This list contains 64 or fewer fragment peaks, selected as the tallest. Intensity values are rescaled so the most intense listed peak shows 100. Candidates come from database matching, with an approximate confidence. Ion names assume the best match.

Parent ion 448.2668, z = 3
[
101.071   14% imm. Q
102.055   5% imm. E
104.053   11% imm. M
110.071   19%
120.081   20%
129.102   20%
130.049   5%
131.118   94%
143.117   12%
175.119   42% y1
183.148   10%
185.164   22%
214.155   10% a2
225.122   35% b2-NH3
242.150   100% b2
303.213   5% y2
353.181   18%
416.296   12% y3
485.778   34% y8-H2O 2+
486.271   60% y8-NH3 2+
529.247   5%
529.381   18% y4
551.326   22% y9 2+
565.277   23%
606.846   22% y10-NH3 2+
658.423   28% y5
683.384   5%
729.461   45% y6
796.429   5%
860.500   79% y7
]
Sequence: LQLQMAELIKR
Est. probability: 0.99
Close rivals: n/a
Modified residues: none; Chemical formula: C59H107N17O16S; Precursor error: -1.2 ppm; Intensity explained: 68%; Cleavages seen: 8 of 10; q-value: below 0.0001; Protein's organism: Pseudomonas putida; Observed mass: 1341.779 Da

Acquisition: Material from Pseudomonas putida KT2440 was analysed. Sample conditions: strain: PaW85 (KT2440 isogenic); material: whole cells; genotype: wild type; medium: M9 glucose + casamino acids; time: mid-log phase. The proteins underwent trypsin digestion. Acquisition was done on LTQ Orbitrap XL.